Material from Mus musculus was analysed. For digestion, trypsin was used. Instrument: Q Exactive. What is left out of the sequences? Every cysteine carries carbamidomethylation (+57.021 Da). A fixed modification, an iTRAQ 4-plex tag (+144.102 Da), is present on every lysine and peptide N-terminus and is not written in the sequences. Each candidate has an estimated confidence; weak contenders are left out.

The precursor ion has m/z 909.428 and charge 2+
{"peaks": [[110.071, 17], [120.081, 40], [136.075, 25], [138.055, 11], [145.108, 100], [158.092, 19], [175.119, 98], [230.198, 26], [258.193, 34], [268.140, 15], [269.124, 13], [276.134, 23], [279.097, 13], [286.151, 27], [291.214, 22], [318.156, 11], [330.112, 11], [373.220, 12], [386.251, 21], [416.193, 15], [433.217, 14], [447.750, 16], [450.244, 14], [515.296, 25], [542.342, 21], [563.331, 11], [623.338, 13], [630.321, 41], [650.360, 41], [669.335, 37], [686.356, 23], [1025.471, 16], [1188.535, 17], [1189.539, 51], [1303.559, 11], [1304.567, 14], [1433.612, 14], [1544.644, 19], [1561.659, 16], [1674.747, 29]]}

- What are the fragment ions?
  175.12 is y1 +R, 450.24 is y3 +FQ, 563.33 is y4 +L, 650.36 is y5 +S, 1025.47 is y8 +DME, 1188.54 is y9 +Y, 1303.56 is y10 +D, 258.19 is b1 +L, 386.25 is b2 +Q, 515.30 is b3 +E, 630.32 is b4 +D, 158.09 is y1-NH3, 286.15 is y2-NH3, 433.22 is y3-NH3, 230.20 is a1, 276.13 is internal FQ, 279.10 is internal DY, 120.08 is imm F, 136.08 is imm Y, 145.11 is whole tag, 1304.57 is y10 iso1

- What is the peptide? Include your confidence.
  LQEDYDMESLFQR [secure]